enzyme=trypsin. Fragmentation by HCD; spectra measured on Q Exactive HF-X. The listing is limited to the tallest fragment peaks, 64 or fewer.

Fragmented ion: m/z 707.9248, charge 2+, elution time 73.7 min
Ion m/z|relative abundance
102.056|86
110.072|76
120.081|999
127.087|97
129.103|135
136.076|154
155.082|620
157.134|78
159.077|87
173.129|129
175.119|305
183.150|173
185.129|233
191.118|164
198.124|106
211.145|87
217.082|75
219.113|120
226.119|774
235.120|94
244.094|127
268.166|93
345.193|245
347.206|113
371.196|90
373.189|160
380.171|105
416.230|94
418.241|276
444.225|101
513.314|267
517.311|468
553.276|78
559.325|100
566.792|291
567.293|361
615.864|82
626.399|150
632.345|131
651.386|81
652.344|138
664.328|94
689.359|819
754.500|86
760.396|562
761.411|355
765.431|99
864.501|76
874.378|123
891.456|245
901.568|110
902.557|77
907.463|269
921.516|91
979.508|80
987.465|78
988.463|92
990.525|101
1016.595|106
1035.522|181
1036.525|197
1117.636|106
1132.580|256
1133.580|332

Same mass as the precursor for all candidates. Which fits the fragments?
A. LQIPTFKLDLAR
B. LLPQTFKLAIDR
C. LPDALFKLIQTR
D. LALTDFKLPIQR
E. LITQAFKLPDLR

D
Matched fragment ions of the b and y series: 2 for A, 2 for B, 4 for C, 11 for D and 2 for E.

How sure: 99%
Peak annotations:
ion	m/z
F immonium	120.081
a2	157.134
y1	175.119
b2	185.129
y4	513.314
y9^2	559.325
y10^2	615.864
y5	626.399
y11^2	651.386
y6	754.500
y7	901.568
y8	1016.595
y9	1117.636
Probably co-isolated: ASETDQELLPGAFAGDVATAR/3 at m/z 707.01, with b2 159.077, y3 347.206, y4 418.241, y5 517.311, y7 689.359, y8 760.396, b8 874.378, y9 907.463, b9 987.465, y11 1035.522, y12 1132.580